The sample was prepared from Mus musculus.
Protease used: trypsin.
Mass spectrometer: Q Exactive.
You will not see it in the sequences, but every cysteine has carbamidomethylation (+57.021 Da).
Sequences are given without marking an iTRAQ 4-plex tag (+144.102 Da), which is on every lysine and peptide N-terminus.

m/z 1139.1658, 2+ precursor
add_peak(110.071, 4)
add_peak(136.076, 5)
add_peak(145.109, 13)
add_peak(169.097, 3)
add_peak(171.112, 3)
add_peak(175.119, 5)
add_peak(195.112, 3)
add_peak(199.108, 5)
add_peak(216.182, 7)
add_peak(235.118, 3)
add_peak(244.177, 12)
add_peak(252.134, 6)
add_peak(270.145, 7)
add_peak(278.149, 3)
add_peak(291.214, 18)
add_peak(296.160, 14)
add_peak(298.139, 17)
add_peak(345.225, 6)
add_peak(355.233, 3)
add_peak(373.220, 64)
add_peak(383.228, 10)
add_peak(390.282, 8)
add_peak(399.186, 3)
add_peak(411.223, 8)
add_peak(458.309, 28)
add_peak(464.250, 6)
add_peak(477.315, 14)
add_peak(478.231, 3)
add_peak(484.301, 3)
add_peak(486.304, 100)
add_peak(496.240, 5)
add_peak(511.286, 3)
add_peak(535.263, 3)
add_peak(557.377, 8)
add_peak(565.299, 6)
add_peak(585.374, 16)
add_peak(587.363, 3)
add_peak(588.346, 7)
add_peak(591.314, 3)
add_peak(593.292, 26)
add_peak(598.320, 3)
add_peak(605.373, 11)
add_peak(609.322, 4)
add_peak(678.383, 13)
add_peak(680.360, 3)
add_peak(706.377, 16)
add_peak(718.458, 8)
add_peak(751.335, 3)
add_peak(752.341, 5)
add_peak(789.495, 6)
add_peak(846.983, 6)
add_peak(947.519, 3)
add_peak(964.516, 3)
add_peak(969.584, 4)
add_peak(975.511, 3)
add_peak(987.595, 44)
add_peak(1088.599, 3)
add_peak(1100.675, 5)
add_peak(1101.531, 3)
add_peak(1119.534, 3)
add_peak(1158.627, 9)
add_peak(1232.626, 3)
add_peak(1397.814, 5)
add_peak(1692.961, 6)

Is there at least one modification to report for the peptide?
None to report.

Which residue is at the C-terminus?
Lysine (K)

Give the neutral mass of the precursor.
Take the m/z, subtract 1.00728, multiply what remains by 2, and you get 2276.317 Da.

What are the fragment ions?
291.214: y1 +K, 390.282: y2 +V, 477.315: y3 +S, 605.373: y4 +Q, 718.458: y5 +I, 789.495: y6 +A, 987.595: y8 +PT, 1100.675: y9 +I, 1397.814: y12 +PAE, 1692.961: y15 +PPT, 846.983: y15++, 244.177: b1 +V, 373.220: b2 +E, 486.304: b3 +L, 585.374: b4 +V, 587.363: y4-H2O, 588.346: y4-NH3, 969.584: y8-H2O, 216.182: a1, 345.225: a2, 458.309: a3, 557.377: a4, 169.097: int PA, 171.112: int PT-CO, 195.112: int PP, 199.108: int PT, 252.134: int TPA-H2O, 270.145: int TPA, 278.149: int PPT-H2O, 296.160: int PPT, 298.139: int PAE, 383.228: int IPTA, 399.186: int TPAE, 411.223: int PAEI, 464.250: int PPTPA, 496.240: int PTPAE, 511.286: int PTAIQ, 593.292: int PPTPAE, 598.320: int PTAIQS, 609.322: int PTPAEI, 145.109: cleaved tag

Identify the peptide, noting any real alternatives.
VELVPPTPAEIPTAIQSVK
Match probability: 0.99

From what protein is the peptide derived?
ATP synthase F(0) complex subunit g, mitochondrial (Atp5mg, Q9CPQ8), residues 36 to 54.

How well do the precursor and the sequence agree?
A theoretical m/z of 1139.1690 puts the error at -2.8 ppm.

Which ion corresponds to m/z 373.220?
The signal at m/z 373.220 is annotated b2: the first 2 residues (VE), charge 1+.